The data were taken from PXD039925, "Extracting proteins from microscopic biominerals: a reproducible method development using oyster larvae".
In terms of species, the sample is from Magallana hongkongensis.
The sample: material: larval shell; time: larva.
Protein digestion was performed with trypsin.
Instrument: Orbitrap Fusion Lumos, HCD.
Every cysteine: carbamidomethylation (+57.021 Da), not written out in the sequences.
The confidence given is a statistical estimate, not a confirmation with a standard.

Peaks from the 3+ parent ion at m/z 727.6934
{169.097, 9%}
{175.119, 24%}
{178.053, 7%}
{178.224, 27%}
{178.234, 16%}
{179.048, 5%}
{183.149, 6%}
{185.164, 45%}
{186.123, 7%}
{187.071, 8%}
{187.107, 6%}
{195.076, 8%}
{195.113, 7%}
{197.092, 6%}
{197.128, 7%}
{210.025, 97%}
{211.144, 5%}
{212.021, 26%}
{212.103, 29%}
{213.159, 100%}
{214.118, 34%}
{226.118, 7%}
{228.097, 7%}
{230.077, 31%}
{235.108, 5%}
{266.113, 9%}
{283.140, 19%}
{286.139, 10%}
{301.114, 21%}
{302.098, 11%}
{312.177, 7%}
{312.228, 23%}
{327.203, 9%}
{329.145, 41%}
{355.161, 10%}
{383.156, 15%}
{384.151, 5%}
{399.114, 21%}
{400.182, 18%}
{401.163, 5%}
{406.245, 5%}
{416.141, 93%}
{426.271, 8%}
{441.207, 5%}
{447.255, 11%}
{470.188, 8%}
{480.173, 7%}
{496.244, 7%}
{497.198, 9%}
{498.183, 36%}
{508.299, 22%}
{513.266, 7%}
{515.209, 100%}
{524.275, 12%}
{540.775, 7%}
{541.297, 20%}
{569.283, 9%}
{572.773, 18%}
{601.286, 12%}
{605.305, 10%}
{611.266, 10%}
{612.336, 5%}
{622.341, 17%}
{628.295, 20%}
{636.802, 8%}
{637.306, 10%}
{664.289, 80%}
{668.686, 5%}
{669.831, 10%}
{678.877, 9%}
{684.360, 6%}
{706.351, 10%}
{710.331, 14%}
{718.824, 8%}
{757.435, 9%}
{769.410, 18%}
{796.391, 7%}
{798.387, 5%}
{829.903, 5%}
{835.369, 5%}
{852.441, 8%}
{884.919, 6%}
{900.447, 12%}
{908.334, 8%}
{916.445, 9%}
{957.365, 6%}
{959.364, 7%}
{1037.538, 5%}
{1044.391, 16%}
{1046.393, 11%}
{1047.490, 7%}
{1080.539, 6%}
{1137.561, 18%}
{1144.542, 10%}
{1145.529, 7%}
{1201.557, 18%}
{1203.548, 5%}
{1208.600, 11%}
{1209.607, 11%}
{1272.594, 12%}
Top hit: NPAIQNTGIAGPM(+15.99)MFNPVHR
Confidence: possible, 55%
Could also be: NPAIQNTGIAGPMM(+15.99)FNPVHR - possible, 45%
These differ only in where the modification sits.
Protein: Uncharacterized protein (A0A8W8KB27)
Matched peaks, taking the likeliest candidate:
175.12 y1
195.08 b2-NH3
212.10 b2
266.11 b3-NH3
283.14 b3
312.18 y2
508.30 y4
540.78 y9-CH4SO^2+
569.28 y10-CH4SO^2+
572.77 y9^2+
601.29 y10^2+
622.34 y5
628.30 y11-NH3^2+
636.80 y11^2+
637.31 y11^2+ 13C
769.41 y6
796.39 b8
884.92 y16-NH3^2+
900.45 y7
1037.54 b11
1047.49 y8
1080.54 y9-CH4SO
1137.56 y10-CH4SO
1144.54 y9
1201.56 y10
1208.60 y11-CH4SO
1209.61 y11-CH4SO 13C
1272.59 y11